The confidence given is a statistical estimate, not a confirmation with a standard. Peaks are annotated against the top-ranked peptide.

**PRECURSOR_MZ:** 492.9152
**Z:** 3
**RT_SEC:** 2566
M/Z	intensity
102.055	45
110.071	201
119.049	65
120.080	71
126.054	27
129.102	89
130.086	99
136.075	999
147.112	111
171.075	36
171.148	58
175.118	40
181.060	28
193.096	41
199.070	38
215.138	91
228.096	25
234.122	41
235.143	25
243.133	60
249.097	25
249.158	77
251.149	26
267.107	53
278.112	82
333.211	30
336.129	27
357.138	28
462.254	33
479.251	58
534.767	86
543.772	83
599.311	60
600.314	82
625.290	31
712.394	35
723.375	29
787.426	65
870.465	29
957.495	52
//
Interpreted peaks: 147.112 -> y(1) +K | 333.211 -> y(3) +SV | 462.254 -> y(4) +E | 599.311 -> y(5) +H | 712.394 -> y(6) +L | 870.465 -> y(8) +SA | 957.495 -> y(9) +S | 479.251 -> y(9)(2+) | 543.772 -> y(10)(2+) +E | 600.314 -> y(11)(2+) +I | 278.112 -> b(3) +GGY | 129.102 -> y(1)-H2O | 130.086 -> y(1)-NH3 | 534.767 -> y(10)-H2O(2+) | 215.138 -> int(IE-CO) | 243.133 -> int(IE) | 249.097 -> int(HE-H2O) | 251.149 -> int(LH) | 267.107 -> int(HE) | 102.055 -> E immonium | 110.071 -> H immonium | 136.075 -> Y immonium
Suggested sequence: GGYIESSALHESVK [99%]
PTMs: none | Elemental formula: C64H101N17O23 | Calculated monoisotopic mass: 1475.7256 Da | Backbone bonds with an ion: 9 of 13 | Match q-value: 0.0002

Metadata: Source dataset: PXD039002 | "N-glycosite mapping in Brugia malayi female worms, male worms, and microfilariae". Species sampled: Brugia malayi. Sample conditions: material: microfilariae; time: microfilariae; treatment: PNGase F deglycosylation in 18O water; extract: total tryptic peptides (no enrichment). Protease for the digest: trypsin. Instrument: Q Exactive; fragmentation: HCD.